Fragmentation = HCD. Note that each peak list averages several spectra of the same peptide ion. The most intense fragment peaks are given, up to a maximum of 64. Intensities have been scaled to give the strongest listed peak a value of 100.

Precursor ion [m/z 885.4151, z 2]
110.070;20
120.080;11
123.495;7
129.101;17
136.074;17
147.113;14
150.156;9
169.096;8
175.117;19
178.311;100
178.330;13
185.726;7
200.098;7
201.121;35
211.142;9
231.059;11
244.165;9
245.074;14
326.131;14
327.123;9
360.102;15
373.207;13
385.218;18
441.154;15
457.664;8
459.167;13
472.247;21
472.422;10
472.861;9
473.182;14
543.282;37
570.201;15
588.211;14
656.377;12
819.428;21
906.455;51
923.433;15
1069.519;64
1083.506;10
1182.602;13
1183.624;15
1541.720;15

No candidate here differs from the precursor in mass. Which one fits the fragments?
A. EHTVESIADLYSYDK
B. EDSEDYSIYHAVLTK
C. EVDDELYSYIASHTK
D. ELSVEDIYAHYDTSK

Choice C (EVDDELYSYIASHTK). In terms of matched b and y ions, the counts are 1 for A, 2 for B, 12 for C and 1 for D.

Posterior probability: 0.99
Peak labels: y1 147.113, y3 385.218, y4 472.247, y5 543.282, y6 656.377, y7 819.428, y8 906.455, y9 1069.519, y10 1182.602, y13 1541.720, b4 459.167, b5 588.211, y1-18 129.101, b3-18 326.131, b4-18 441.154, b5-18 570.201, a2 201.121, int. DD 231.059, int. DE 245.074, int. DDE 360.102, int. DDEL 473.182, immonium H 110.070, immonium Y 136.074, y10 isotope 1183.624